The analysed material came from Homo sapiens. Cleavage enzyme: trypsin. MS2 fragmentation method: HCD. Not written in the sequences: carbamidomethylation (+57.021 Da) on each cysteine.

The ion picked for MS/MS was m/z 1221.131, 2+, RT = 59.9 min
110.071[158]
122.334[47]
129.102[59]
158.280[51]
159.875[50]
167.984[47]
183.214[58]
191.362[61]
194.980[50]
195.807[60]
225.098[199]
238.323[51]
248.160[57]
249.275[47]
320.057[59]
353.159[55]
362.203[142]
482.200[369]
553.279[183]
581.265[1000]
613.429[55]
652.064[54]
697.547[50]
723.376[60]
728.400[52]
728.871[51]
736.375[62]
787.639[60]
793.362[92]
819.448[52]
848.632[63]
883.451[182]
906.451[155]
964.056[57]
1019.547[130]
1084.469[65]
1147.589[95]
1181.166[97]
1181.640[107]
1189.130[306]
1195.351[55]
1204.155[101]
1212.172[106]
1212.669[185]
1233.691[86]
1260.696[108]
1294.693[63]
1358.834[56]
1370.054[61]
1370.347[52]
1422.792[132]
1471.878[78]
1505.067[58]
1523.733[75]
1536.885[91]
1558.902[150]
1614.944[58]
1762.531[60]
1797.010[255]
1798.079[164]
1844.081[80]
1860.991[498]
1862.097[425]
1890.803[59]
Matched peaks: y2 +TK (248.16); y3 +N (362.20); y6 +NM(+15.99)L (736.38); y7 +F (883.45); y11 (1294.69); y16 (1860.99); b2 +HS (225.10); b4 +EQ (482.20); b5 +V (581.27); b7 +PD (793.36); b10 +ILQ (1147.59); b13++ +LNA (723.38); y1-H2O (129.10); parent-CH4SO++ (1189.13); imm H (110.07)
Rank 1: HSEQVPDILQLNAIFNM(+15.99)LNTK
Confidence: confident, 99%
Alternative assignments: nothing close
Mods: oxidation on M17
Formula: C107H173N29O34S
Share of listed intensity explained: 43%
Bonds covered: 10 of 20
Protein match: Caspase-1 (CASP1, P29466)
Position in protein: 248-268
Species: Homo sapiens